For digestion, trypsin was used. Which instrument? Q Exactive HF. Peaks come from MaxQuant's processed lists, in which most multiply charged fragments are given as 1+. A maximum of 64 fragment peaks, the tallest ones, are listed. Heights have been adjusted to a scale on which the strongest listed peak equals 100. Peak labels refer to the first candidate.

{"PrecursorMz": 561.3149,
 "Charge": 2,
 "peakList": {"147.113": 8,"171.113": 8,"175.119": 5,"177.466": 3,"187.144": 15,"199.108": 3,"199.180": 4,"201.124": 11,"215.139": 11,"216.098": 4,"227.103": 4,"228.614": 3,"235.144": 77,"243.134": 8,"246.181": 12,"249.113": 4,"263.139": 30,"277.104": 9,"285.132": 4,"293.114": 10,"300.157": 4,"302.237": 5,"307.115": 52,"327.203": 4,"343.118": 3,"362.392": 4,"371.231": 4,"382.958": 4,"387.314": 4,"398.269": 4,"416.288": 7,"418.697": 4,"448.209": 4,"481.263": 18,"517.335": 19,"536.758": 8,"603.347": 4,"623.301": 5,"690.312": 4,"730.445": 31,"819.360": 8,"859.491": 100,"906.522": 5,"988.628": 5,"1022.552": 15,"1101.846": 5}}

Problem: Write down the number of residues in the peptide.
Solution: The peptide is 10 residues long.

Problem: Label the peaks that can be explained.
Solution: 147.113 y1 +K, 246.181 y2 +V, 416.288 y4 +GL, 517.335 y5 +T, 730.445 y7 +NV, 859.491 y8 +E, 1022.552 y9 +Y, 263.139 b2 +VY, 235.144 a2, 171.113 int GL, 201.124 int VT, 293.114 int YE, 371.231 int VTGL

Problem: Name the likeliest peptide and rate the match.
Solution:
1. VYENVTGLVK [0.99]